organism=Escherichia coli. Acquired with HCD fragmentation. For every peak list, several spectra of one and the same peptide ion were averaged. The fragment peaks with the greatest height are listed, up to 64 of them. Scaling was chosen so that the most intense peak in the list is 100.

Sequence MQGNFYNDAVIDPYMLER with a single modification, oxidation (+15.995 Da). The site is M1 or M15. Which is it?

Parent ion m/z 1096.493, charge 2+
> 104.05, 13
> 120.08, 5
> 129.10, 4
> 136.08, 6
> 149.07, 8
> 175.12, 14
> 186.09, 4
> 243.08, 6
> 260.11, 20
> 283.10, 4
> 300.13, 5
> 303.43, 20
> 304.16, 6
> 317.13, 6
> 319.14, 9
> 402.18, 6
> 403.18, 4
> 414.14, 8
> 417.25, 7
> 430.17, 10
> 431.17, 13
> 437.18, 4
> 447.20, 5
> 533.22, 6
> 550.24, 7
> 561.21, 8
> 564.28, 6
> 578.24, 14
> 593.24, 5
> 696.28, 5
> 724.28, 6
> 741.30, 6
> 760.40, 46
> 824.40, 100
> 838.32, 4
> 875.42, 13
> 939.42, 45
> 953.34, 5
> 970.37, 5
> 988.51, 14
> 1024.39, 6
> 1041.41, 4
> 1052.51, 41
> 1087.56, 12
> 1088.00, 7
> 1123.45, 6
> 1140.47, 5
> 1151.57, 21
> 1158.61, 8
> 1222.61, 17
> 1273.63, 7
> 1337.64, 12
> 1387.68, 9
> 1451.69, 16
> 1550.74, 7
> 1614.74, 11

Result: site M15, MQGNFYNDAVIDPYM(ox)LER. ion(s): y(6) at 824.40, y(7) at 939.42 and y(8) at 1052.51 | fits: M15 | does not fit: M1.

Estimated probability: 99%
Explained peaks: 824.40 -> y(6); 760.40 -> y(6)-CH4SO; 939.42 -> y(7); 1052.51 -> y(8); 1151.57 -> y(9); 260.11 -> b(2); 1222.61 -> y(10); 1451.69 -> y(12); 578.24 -> b(5); 988.51 -> y(8)-CH4SO; 175.12 -> y(1); 875.42 -> y(7)-CH4SO; 104.05 -> Imm-M; 431.17 -> b(4); 1337.64 -> y(11); 1087.56 -> y(9)-CH4SO; 1614.74 -> y(13); 1387.68 -> y(12)-CH4SO; 319.14 -> int. GNF; 561.21 -> b(5)-NH3; 414.14 -> b(4)-NH3; 1158.61 -> y(10)-CH4SO; 550.24 -> a(5); 1273.63 -> y(11)-CH4SO; 417.25 -> y(3); 1550.74 -> y(13)-CH4SO; 1024.39 -> b(9)-NH3; 724.28 -> b(6)-NH3; 317.13 -> b(3); 243.08 -> b(2)-NH3; 741.30 -> b(6); 136.08 -> Imm-Y; 1123.45 -> b(10)-NH3; 304.16 -> y(2); 564.28 -> y(4); 1140.47 -> b(10); 953.34 -> b(8)-NH3; 447.20 -> int. QGNF; 120.08 -> Imm-F; 300.13 -> int. QGN; 970.37 -> b(8); 186.09 -> int. QG; 403.18 -> a(4); 1041.41 -> b(9); 838.32 -> b(7)-NH3